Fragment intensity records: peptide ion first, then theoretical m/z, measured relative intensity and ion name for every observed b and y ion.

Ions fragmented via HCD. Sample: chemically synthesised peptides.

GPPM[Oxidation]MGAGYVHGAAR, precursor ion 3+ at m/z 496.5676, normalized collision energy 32
mass=1089.526, height=0.640 [y11]
mass=958.485, height=0.600 [y10]
mass=901.464, height=0.180 [y9]
mass=830.427, height=0.490 [y8]
mass=773.405, height=0.060 [y7]
mass=667.311, height=1.000 [y13++]
mass=618.784, height=0.230 [y12++]
mass=610.342, height=0.320 [y6]
mass=545.267, height=0.260 [y11++]
mass=511.274, height=0.860 [y5]
mass=479.746, height=0.240 [y10++]
mass=415.717, height=0.080 [y8++]
mass=374.215, height=0.600 [y4]
mass=317.193, height=0.050 [y3]
mass=256.140, height=0.360 [y5++]
mass=252.134, height=0.120 [b3]
mass=246.156, height=0.030 [y2]
mass=175.119, height=0.190 [y1]
mass=155.081, height=0.600 [b2]

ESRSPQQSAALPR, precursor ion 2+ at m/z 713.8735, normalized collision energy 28
mass=1252.628, height=0.020 [b12]
mass=1155.575, height=0.120 [b11]
mass=1054.564, height=0.090 [y10]
mass=1042.491, height=0.050 [b10]
mass=967.532, height=0.130 [y9]
mass=742.421, height=0.030 [y7]
mass=649.352, height=1.000 [y12++]
mass=614.362, height=0.040 [y6]
mass=527.330, height=0.020 [y5]
mass=521.749, height=0.060 [b10++]
mass=484.270, height=0.040 [y9++]
mass=460.215, height=0.050 [b4]
mass=456.293, height=0.020 [y4]
mass=385.256, height=0.030 [y3]
mass=373.183, height=0.080 [b3]
mass=272.172, height=0.090 [y2]
mass=175.119, height=0.040 [y1]

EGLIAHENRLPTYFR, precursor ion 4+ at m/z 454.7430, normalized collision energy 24
mass=758.905, height=0.010 [y12++]
mass=702.363, height=0.070 [y11++]
mass=683.351, height=0.040 [y5]
mass=666.844, height=0.080 [y10++]
mass=598.315, height=0.180 [y9++]
mass=586.298, height=0.020 [y4]
mass=562.974, height=0.100 [y14+++]
mass=543.967, height=0.100 [y13+++]
mass=533.793, height=0.050 [y8++]
mass=506.272, height=0.650 [y12+++]
mass=485.251, height=0.050 [y3]
mass=468.577, height=1.000 [y11+++]
mass=444.898, height=0.260 [y10+++]
mass=342.179, height=0.010 [y5++]
mass=322.187, height=0.060 [y2]
mass=243.129, height=0.010 [y3++]

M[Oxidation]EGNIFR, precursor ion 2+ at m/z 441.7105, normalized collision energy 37
mass=735.378, height=0.280 [y6]
mass=606.336, height=0.930 [y5]
mass=549.314, height=0.270 [y4]
mass=435.271, height=0.230 [y3]
mass=368.193, height=0.030 [y6++]
mass=322.187, height=0.800 [y2]
mass=277.085, height=0.070 [b2]
mass=175.119, height=1.000 [y1]

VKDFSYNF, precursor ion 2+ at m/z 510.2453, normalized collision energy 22
mass=920.415, height=0.190 [y7]
mass=854.404, height=0.900 [b7]
mass=792.320, height=0.090 [y6]
mass=740.361, height=0.430 [b6]
mass=577.298, height=0.140 [b5]
mass=530.225, height=0.100 [y4]
mass=490.266, height=0.190 [b4]
mass=443.193, height=0.100 [y3]
mass=427.706, height=0.210 [b7++]
mass=370.684, height=0.020 [b6++]
mass=343.198, height=0.070 [b3]
mass=280.129, height=0.460 [y2]
mass=228.171, height=0.180 [b2]
mass=166.086, height=1.000 [y1]

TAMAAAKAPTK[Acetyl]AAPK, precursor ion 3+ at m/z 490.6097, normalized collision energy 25
mass=953.578, height=0.020 [y9]
mass=825.483, height=0.100 [y8]
mass=754.446, height=0.150 [y7]
mass=684.887, height=0.120 [y14++]
mass=657.393, height=0.010 [y6]
mass=649.368, height=1.000 [y13++]
mass=583.848, height=0.730 [y12++]
mass=548.330, height=0.380 [y11++]
mass=512.811, height=0.110 [y10++]
mass=477.293, height=0.050 [y9++]
mass=446.207, height=0.010 [b5]
mass=413.245, height=0.040 [y8++]
mass=386.240, height=0.010 [y4]
mass=377.727, height=0.050 [y7++]
mass=375.170, height=0.040 [b4]
mass=304.133, height=0.070 [b3]
mass=244.166, height=0.060 [y2]
mass=173.092, height=0.290 [b2]

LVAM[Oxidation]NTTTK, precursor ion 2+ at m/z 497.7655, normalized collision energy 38
mass=881.440, height=0.157 [y8]
mass=782.371, height=1.000 [y7]
mass=711.334, height=0.353 [y6]
mass=564.299, height=0.608 [y5]
mass=450.256, height=0.373 [y4]
mass=349.208, height=0.490 [y3]
mass=284.197, height=0.118 [b3]
mass=248.160, height=0.373 [y2]
mass=213.160, height=0.686 [b2]
mass=147.113, height=0.784 [y1]

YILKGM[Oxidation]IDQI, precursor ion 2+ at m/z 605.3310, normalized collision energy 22
mass=1078.560, height=0.430 [b9]
mass=950.502, height=0.580 [b8]
mass=933.507, height=1.000 [y8]
mass=835.475, height=0.590 [b7]
mass=820.423, height=0.310 [y7]
mass=692.328, height=0.310 [y6]
mass=539.784, height=0.840 [b9++]
mass=277.155, height=0.760 [b2]
mass=260.160, height=0.330 [y2]
mass=132.102, height=0.200 [y1]

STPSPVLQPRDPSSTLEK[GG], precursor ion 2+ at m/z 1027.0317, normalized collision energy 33
mass=1864.976, height=0.060 [y16]
mass=1792.908, height=0.110 [b17]
mass=1767.924, height=0.070 [y15]
mass=1680.891, height=0.280 [y14]
mass=1663.865, height=0.110 [b16]
mass=1583.839, height=0.060 [y13]
mass=1550.781, height=0.070 [b15]
mass=1484.770, height=0.300 [y12]
mass=1449.733, height=0.050 [b14]
mass=1371.686, height=0.250 [y11]
mass=1362.701, height=0.080 [b13]
mass=1243.628, height=1.000 [y10]
mass=1178.616, height=0.250 [b11]
mass=1146.575, height=0.060 [y9]
mass=1063.589, height=0.040 [b10]
mass=932.992, height=0.300 [y16++]
mass=875.447, height=0.140 [y7]
mass=840.949, height=0.270 [y14++]
mass=792.423, height=0.040 [y13++]
mass=503.282, height=0.080 [y3]
mass=390.198, height=0.200 [y2]
mass=373.172, height=0.030 [b4]
mass=261.156, height=0.570 [y1]
mass=189.087, height=0.060 [b2]

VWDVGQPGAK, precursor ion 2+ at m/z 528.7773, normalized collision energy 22
mass=957.479, height=0.070 [y9]
mass=771.400, height=1.000 [y8]
mass=685.330, height=0.040 [b6]
mass=656.373, height=0.180 [y7]
mass=557.304, height=0.320 [y6]
mass=500.250, height=0.070 [b4]
mass=479.243, height=0.210 [y9++]
mass=401.182, height=0.270 [b3]
mass=372.224, height=0.130 [y4]
mass=286.155, height=0.590 [b2]

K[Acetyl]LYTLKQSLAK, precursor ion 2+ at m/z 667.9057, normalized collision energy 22
mass=1188.699, height=0.290 [b10]
mass=1164.699, height=0.060 [y10]
mass=1117.662, height=0.170 [b9]
mass=1051.615, height=1.000 [y9]
mass=917.545, height=0.040 [b7]
mass=888.551, height=0.400 [y8]
mass=787.504, height=0.170 [y7]
mass=674.420, height=0.360 [y6]
mass=661.392, height=0.170 [b5]
mass=594.853, height=0.130 [b10++]
mass=582.853, height=0.050 [y10++]
mass=548.308, height=0.060 [b4]
mass=546.325, height=0.130 [y5]
mass=526.311, height=0.460 [y9++]
mass=502.792, height=0.040 [b8++]
mass=447.260, height=0.250 [b3]
mass=418.266, height=0.130 [y4]
mass=331.234, height=0.040 [y3]
mass=284.197, height=0.550 [b2]
mass=218.150, height=0.270 [y2]
mass=147.113, height=0.260 [y1]

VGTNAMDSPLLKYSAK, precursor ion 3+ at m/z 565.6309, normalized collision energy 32
mass=1437.741, height=0.020 [y13]
mass=1323.698, height=0.090 [y12]
mass=1252.661, height=0.300 [y11]
mass=1121.620, height=0.590 [y10]
mass=1006.593, height=0.430 [y9]
mass=986.461, height=0.010 [b10]
mass=919.561, height=0.730 [y8]
mass=822.508, height=0.200 [y7]
mass=798.409, height=0.970 [y15++]
mass=776.324, height=0.020 [b8]
mass=769.898, height=0.270 [y14++]
mass=719.374, height=0.540 [y13++]
mass=709.424, height=0.500 [y6]
mass=689.292, height=0.030 [b7]
mass=662.352, height=0.980 [y12++]
mass=626.834, height=1.000 [y11++]
mass=596.340, height=0.500 [y5]
mass=561.314, height=0.770 [y10++]
mass=503.800, height=0.900 [y9++]
mass=468.245, height=0.540 [y4]
mass=460.284, height=0.630 [y8++]
mass=443.225, height=0.070 [b5]
mass=411.758, height=0.030 [y7++]
mass=372.188, height=0.040 [b4]
mass=355.216, height=0.030 [y6++]
mass=305.182, height=0.240 [y3]
mass=298.674, height=0.010 [y5++]
mass=258.145, height=0.160 [b3]
mass=218.150, height=0.150 [y2]
mass=157.097, height=0.450 [b2]
mass=147.113, height=0.290 [y1]

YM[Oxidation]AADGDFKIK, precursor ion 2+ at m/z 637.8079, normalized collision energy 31
mass=1128.503, height=0.030 [b10]
mass=1111.545, height=0.050 [y10]
mass=1015.419, height=0.020 [b9]
mass=964.510, height=1.000 [y9]
mass=893.473, height=0.330 [y8]
mass=822.436, height=0.290 [y7]
mass=740.256, height=0.030 [b7]
mass=707.409, height=0.240 [y6]
mass=650.387, height=0.030 [y5]
mass=568.207, height=0.050 [b5]
mass=564.755, height=0.020 [b10++]
mass=556.276, height=0.220 [y10++]
mass=535.360, height=0.190 [y4]
mass=482.759, height=0.030 [y9++]
mass=453.180, height=0.040 [b4]
mass=447.240, height=0.010 [y8++]
mass=388.292, height=0.090 [y3]
mass=382.143, height=0.270 [b3]
mass=311.106, height=0.630 [b2]
mass=260.197, height=0.140 [y2]
mass=147.113, height=0.200 [y1]

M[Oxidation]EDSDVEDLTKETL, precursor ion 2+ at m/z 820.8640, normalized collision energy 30
mass=1364.643, height=0.230 [y12]
mass=1249.616, height=0.150 [y11]
mass=1162.584, height=0.160 [y10]
mass=1050.393, height=0.100 [b9]
mass=1047.557, height=0.250 [y9]
mass=948.488, height=0.470 [y8]
mass=937.309, height=0.180 [b8]
mass=819.446, height=0.340 [y7]
mass=704.793, height=0.120 [b12++]
mass=704.419, height=0.220 [y6]
mass=693.240, height=0.220 [b6]
mass=594.171, height=0.440 [b5]
mass=591.335, height=0.480 [y5]
mass=490.287, height=0.710 [y4]
mass=479.144, height=0.180 [b4]
mass=392.112, height=0.670 [b3]
mass=277.085, height=1.000 [b2]
mass=233.150, height=0.430 [y2]
mass=132.102, height=0.400 [y1]